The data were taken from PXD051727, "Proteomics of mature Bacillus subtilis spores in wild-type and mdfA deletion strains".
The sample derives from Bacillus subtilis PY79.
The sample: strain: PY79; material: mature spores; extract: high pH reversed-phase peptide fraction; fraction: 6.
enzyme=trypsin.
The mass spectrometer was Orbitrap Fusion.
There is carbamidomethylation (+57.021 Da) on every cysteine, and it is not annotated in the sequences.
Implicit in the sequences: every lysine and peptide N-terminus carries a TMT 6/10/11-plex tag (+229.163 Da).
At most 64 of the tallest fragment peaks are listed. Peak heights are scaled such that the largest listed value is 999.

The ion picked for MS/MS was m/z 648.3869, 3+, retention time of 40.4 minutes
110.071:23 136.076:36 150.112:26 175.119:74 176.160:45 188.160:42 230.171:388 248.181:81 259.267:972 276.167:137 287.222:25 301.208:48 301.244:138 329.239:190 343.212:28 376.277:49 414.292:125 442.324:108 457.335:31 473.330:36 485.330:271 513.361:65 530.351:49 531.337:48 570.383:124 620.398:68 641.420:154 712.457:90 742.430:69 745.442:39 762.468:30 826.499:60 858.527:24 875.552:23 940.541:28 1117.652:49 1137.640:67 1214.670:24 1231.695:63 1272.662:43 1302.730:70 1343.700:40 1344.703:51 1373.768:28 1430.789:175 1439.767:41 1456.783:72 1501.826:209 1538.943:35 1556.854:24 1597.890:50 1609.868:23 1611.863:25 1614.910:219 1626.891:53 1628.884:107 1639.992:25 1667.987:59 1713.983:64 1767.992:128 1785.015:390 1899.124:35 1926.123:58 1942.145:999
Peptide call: VIAGAANNQLKETR
Reliability: high, 99%
Not ruled out: -
Modified residues: only the fixed ones
Calculated mass: 1942.1366 Da
Explained intensity: 38%
Species: Bacillus subtilis
Fragment assignments: 175.119 y(1) | 230.171 cleaved tag | 276.167 y(2) | 301.244 a(1) | 329.239 b(1) | 442.324 b(2) | 513.361 b(3) | 570.383 b(4) | 641.420 b(5) | 712.457 b(6) | 745.442 y(4)-NH3 | 762.468 y(4) | 826.499 b(7) | 858.527 y(5)-NH3 | 875.552 y(5) | 940.541 b(8) | 1117.652 y(7) | 1214.670 y(8)-NH3 | 1231.695 y(8) | 1302.730 y(9) | 1373.768 y(10) | 1430.789 y(11) | 1501.826 y(12) | 1538.943 b(11) | 1597.890 y(13)-NH3 | 1614.910 y(13) | 1639.992 a(12) | 1667.987 b(12)